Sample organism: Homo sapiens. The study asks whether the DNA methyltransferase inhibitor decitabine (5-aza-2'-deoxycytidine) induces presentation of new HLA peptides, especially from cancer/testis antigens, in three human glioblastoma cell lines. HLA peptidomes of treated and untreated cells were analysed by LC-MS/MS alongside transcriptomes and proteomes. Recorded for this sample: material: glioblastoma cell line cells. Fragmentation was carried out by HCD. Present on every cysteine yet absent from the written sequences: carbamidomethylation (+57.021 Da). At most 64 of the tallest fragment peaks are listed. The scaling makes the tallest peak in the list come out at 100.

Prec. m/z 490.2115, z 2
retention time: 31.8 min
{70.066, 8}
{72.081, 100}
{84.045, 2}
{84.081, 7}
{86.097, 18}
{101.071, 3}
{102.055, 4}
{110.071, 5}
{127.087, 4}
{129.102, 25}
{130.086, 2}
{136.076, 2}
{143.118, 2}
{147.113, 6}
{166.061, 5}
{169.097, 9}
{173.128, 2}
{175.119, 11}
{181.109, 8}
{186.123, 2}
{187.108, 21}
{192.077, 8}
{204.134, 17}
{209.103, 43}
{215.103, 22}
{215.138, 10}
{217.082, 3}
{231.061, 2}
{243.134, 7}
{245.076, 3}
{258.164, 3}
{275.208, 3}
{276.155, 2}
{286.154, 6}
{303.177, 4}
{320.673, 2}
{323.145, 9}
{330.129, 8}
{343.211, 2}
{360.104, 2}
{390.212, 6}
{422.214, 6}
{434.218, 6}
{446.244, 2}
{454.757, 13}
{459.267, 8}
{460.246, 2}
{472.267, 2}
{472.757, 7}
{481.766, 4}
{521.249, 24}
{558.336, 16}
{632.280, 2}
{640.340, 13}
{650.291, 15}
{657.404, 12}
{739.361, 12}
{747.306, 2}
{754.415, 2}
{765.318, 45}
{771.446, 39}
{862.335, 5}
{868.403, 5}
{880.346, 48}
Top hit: VN(+0.98)DESTEGK
Confidence: likely, 75%
Alternatives: VDDESMQR (long shot, 15%)
Precursor neutral mass: 978.408 Da
Matched peaks, taking the likeliest candidate: 147.113 (y1) | 204.134 (y2) | 434.218 (y4) | 521.249 (y5) | 650.291 (y6) | 765.318 (y7) | 880.346 (y8) | 215.103 (b2) | 330.129 (b3) | 129.102 (y1-H2O) | 130.086 (y1-NH3) | 186.123 (y2-H2O) | 209.103 (y4-NH3++) | 632.280 (y6-H2O) | 747.306 (y7-H2O) | 862.335 (y8-H2O) | 187.108 (a2) | 217.082 (int ES) | 231.061 (int N(+0.98)D) | 245.076 (int DE) | 72.081 (immonium V) | 84.045 (immonium E-H2O) | 84.081 (immonium K-NH3) | 102.055 (immonium E)